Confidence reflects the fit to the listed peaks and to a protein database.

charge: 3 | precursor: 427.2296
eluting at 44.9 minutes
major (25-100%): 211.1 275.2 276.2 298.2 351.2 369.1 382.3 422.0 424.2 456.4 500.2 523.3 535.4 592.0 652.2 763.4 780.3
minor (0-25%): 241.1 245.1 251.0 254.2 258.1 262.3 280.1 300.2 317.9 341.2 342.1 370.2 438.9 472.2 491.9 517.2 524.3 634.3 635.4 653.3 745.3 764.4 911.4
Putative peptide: PLSAMQETFKK (99%)
Chemical formula: C57H94N14O17S | Calculated mass: 1278.6642 Da | Bonds covered: 8 of 10 | Protein match: Aconitate hydratase A (citB, P09339) | Protein's organism: Bacillus subtilis | Measured neutral mass: 1278.667 Da | Termini: one end was not made by the enzyme | Residues whose order the peaks leave open: T8-F9
Assignments:
mz,ion
369.1,b4
652.2,y5
535.4,y9^2
523.3,y4
275.2,y2
298.2,b3
211.1,b2
500.2,b5
780.3,y6
456.4,y7^2
592.0,y10^2
911.4,y7
634.3,y5-H2O
280.1,b3-H2O
491.9,y8^2
341.2,a4
370.2,b4 iso1
653.3,y5 iso1
524.3,y4 iso1
262.3,y4^2
635.4,y5-H2O iso1
258.1,y2-NH3

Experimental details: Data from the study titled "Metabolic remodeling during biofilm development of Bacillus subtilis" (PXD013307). In terms of species, the sample is from Bacillus subtilis subsp. subtilis NCIB 3610 = ATCC 6051 = DSM 10. Digested with trypsin. These are HCD spectra. Fragment tolerance: 0.5 m/z.